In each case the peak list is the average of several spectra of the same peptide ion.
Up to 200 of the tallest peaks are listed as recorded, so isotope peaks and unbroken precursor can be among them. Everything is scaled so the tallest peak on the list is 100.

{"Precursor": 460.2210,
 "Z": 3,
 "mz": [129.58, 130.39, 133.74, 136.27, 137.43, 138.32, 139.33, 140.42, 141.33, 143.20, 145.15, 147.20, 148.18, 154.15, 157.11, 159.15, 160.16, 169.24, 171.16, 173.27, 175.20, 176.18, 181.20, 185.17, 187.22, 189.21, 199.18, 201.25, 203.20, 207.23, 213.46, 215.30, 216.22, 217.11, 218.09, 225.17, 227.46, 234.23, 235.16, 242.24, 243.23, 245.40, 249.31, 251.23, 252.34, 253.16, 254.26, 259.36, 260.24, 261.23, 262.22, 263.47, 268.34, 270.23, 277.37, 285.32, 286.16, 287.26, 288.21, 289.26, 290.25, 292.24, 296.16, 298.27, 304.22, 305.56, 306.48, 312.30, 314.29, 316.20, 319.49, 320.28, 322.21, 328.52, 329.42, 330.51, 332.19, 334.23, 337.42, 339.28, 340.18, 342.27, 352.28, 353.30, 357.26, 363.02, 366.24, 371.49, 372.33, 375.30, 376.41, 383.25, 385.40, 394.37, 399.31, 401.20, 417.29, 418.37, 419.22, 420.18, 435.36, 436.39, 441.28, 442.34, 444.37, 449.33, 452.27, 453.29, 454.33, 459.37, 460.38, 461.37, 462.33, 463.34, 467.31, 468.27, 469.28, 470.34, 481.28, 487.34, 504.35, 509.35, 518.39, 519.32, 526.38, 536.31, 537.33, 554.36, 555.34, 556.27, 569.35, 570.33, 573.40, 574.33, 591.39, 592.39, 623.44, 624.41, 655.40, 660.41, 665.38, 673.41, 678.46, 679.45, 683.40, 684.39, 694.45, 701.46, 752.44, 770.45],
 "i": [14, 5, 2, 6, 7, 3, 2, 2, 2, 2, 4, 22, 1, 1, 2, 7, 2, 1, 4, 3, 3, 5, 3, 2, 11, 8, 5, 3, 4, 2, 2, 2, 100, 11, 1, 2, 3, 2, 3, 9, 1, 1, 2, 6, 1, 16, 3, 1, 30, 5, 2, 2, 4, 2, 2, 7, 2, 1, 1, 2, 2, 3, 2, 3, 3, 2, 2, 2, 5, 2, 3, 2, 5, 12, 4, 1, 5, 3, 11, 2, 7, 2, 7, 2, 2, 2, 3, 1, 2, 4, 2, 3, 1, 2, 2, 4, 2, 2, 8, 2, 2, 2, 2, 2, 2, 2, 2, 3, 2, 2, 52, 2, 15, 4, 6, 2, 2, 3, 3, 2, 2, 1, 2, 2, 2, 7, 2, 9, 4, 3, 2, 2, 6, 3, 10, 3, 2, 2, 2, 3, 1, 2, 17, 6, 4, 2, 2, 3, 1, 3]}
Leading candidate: TLHDSFSESDIK, probability 99%
Calculated monoisotopic mass: 1377.6412 Da
Stretches of unproven order: T1-L2
Annotated peaks:
147.20 y1
187.22 a2
215.30 b2
242.24 y2-H2O
260.24 y2
352.28 b3
353.30 b3 iso1
375.30 y3
462.33 y4
463.34 y4 iso1
467.31 b4
468.27 b4 iso1
554.36 b5
555.34 b5 iso1
591.39 y5
592.39 y5 iso1
678.46 y6
679.45 y6 iso1
701.46 b6

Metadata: Sample from Zea mays. Fragmentation by HCD. Low-resolution MS/MS; allow 0.5 m/z on fragment masses.